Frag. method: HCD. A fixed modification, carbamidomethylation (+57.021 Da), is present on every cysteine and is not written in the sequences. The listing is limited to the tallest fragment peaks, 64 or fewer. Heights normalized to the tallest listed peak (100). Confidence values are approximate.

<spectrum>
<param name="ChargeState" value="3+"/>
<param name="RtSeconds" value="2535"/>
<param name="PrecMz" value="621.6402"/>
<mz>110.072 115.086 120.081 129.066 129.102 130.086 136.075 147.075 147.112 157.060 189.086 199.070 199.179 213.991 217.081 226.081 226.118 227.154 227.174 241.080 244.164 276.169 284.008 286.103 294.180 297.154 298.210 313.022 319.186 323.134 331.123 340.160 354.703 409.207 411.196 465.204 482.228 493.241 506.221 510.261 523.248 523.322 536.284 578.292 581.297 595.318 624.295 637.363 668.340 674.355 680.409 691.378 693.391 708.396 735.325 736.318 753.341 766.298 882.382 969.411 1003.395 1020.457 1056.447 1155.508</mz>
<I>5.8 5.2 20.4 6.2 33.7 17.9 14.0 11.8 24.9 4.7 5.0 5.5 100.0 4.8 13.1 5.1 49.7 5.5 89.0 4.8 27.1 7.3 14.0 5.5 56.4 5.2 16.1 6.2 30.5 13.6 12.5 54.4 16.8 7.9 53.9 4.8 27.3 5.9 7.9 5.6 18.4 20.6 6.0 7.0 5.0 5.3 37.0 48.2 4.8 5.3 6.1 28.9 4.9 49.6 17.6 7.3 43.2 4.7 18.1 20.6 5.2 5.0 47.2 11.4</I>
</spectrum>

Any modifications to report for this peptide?
No, there is none to report.

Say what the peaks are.
- 120.08: Imm-F
- 129.10: y1-H2O
- 130.09: y1-NH3
- 147.11: y1
- 189.09: internal SE-CO
- 199.07: internal SE-H2O
- 199.18: a2
- 217.08: internal SE
- 226.12: internal PQ
- 227.17: b2
- 276.17: y2-H2O
- 294.18: y2
- 297.15: internal APQ
- 298.21: b3
- 331.12: internal TND
- 340.16: internal PQN
- 409.21: y3
- 411.20: internal APQN
- 506.22: y4-NH3
- 510.26: internal PQNAV
- 523.25: y4
- 523.32: b5
- 624.30: y5
- 637.36: b6
- 680.41: a7
- 691.38: b7-NH3
- 708.40: b7
- 735.33: y6-H2O
- 736.32: y6-NH3
- 753.34: y6
- 882.38: y7
- 969.41: y8
- 1056.45: y9
- 1155.51: y10

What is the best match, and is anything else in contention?
LLAPQNAVSSEETNDFK, probability 99%

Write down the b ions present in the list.
b2, b3, b5, b6 and b7.